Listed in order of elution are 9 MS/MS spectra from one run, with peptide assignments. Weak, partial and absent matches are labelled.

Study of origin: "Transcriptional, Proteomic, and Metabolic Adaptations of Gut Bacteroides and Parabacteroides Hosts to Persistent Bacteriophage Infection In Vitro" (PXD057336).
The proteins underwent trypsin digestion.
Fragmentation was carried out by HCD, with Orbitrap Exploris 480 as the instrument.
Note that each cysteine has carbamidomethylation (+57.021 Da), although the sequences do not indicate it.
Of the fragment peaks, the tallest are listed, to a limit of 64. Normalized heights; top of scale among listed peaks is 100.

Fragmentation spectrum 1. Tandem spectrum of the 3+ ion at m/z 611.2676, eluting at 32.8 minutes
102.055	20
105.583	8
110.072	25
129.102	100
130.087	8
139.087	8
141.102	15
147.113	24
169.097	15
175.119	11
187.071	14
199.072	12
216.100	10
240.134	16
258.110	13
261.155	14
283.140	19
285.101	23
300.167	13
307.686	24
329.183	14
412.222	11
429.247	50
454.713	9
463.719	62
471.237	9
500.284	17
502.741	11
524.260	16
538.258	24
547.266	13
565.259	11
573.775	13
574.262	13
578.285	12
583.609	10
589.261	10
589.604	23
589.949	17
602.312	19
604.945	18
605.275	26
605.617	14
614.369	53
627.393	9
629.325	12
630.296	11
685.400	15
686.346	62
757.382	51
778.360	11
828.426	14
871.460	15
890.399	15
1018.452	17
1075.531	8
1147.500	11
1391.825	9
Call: no reliable match
Part of the spectrum fits: AEKVDM[Oxidation]EAAGEAPANKGK [z=3] - 147.113 -> y1+, 329.183 -> b3+, 685.400 -> y7+, 871.460 -> y9+, 1018.452 -> b10+, 1147.500 -> b11+

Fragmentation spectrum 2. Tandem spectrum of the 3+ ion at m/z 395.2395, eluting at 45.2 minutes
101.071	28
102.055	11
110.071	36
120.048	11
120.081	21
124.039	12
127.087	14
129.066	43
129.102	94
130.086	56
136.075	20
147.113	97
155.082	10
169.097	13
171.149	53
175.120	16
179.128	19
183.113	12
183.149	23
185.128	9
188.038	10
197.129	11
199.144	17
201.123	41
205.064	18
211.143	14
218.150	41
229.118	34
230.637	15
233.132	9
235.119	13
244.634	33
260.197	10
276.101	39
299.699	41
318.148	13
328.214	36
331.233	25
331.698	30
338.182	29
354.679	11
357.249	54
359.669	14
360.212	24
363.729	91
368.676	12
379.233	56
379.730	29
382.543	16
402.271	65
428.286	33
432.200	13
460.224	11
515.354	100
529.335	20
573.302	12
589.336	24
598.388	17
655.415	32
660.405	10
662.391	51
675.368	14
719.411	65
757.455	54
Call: unidentified
Part of the spectrum fits: AGM[Oxidation]IALAK [z=2] - 129.066 -> b2+, 147.113 -> y1+, 218.150 -> y2+, 276.101 -> b3+, 331.233 -> y3+, 402.271 -> y4+, 460.224 -> b5+, 515.354 -> y5+, 573.302 -> b6+, 662.391 -> y6+, 719.411 -> y7+

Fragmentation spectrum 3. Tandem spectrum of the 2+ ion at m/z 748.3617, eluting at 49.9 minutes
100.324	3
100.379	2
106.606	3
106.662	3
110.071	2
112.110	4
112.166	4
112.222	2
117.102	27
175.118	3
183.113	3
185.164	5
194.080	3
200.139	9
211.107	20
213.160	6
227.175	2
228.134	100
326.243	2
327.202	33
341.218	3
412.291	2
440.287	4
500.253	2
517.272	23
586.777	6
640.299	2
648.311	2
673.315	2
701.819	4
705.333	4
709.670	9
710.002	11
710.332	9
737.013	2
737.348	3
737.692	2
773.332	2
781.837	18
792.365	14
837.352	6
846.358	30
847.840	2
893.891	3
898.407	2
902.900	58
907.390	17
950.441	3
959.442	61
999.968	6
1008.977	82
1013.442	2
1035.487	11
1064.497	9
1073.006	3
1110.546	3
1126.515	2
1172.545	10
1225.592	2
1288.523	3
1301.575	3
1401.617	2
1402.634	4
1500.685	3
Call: no confident match
Part of the spectrum fits: VQVILECTEHKDSGMPGTSR [z=3] - 175.118 -> y1+, 228.134 -> b2+, 327.202 -> b3+, 440.287 -> b4+, 517.272 -> y5+, 648.311 -> y6+, 705.333 -> y7+, 792.365 -> y8+, 907.390 -> y9+, 1035.487 -> y10+, 1172.545 -> y11+, 1402.634 -> y13+

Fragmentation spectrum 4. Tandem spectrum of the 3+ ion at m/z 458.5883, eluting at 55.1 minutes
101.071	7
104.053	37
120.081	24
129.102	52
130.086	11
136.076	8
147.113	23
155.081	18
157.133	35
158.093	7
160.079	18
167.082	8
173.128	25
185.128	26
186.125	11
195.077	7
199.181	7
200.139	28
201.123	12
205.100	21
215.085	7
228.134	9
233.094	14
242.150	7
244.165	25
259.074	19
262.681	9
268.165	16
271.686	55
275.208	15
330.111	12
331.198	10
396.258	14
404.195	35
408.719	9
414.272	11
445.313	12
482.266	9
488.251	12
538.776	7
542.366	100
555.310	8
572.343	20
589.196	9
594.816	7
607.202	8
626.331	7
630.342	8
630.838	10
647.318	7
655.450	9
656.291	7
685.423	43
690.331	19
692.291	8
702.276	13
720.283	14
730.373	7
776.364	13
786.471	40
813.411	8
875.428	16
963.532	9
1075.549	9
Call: no peptide assigned
Part of the spectrum fits: IALSIVEKDPCK [z=3] - 147.113 -> y1+, 185.128 -> b2+, 404.195 -> y3+, 647.318 -> y5+, 776.364 -> y6+, 875.428 -> y7+, 1075.549 -> y9+

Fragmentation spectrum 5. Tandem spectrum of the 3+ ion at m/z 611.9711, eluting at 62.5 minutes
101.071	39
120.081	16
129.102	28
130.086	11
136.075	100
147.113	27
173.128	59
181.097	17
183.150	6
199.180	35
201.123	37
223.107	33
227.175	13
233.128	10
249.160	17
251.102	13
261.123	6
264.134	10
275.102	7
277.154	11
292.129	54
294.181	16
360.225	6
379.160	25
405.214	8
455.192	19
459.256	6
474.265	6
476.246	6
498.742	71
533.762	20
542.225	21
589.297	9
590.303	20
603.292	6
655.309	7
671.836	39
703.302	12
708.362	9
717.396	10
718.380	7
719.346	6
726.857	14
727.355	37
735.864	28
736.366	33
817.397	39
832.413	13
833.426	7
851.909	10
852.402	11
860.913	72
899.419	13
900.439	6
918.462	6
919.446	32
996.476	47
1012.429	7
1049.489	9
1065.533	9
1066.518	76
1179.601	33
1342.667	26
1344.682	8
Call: unassigned
Part of the spectrum fits: ISYQYIFSDKNNNVK [z=3] - 147.113 -> y1+, 201.123 -> b2+, 360.225 -> y3+, 474.265 -> y4+, 655.309 -> b5+, 918.462 -> y8+, 1065.533 -> y9+

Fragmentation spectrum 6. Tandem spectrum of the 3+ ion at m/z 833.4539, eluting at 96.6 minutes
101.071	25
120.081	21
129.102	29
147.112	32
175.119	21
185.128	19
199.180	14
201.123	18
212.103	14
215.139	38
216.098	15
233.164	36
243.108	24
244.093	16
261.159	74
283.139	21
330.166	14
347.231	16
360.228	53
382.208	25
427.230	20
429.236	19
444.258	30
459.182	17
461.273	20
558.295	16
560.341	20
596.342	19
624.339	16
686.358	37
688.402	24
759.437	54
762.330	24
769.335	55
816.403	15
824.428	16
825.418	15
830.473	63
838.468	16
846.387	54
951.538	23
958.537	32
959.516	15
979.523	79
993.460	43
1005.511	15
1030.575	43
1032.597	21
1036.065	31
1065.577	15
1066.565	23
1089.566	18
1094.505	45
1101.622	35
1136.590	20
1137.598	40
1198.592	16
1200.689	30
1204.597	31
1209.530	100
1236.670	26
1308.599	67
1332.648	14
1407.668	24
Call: none found
Part of the spectrum fits: LFVVDTFCGANPATR [z=2] - 175.119 -> y1+, 261.159 -> b2+, 360.228 -> b3+, 444.258 -> y4+, 558.295 -> y5+, 686.358 -> y7+, 846.387 -> y8+, 993.460 -> y9+, 1094.505 -> y10+, 1209.530 -> y11+, 1308.599 -> y12+, 1407.668 -> y13+

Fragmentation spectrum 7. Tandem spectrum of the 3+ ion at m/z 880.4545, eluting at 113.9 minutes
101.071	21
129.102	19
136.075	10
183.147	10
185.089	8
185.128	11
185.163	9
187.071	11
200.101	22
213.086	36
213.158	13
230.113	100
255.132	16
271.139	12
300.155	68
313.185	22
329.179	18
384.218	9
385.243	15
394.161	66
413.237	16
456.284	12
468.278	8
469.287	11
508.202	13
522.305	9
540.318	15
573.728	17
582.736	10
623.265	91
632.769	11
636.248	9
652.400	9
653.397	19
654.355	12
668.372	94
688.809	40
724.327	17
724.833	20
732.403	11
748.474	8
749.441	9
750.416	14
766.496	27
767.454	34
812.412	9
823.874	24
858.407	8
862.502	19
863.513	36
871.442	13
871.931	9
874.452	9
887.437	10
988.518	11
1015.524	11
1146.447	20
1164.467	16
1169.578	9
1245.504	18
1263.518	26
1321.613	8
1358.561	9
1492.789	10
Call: unknown

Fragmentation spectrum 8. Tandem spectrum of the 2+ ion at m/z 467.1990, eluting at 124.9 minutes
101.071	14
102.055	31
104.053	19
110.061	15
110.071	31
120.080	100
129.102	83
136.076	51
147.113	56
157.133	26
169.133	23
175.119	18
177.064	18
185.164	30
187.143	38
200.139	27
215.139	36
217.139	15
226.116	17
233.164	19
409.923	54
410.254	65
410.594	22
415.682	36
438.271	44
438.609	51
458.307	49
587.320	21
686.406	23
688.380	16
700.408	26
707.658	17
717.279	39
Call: unassigned

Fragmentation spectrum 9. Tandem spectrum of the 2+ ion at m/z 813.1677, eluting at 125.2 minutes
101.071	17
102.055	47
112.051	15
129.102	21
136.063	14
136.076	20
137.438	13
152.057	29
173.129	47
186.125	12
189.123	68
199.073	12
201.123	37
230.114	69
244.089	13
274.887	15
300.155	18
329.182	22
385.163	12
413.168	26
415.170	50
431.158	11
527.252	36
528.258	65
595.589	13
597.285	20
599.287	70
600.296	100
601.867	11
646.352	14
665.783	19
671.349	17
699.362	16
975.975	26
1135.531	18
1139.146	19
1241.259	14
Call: unidentified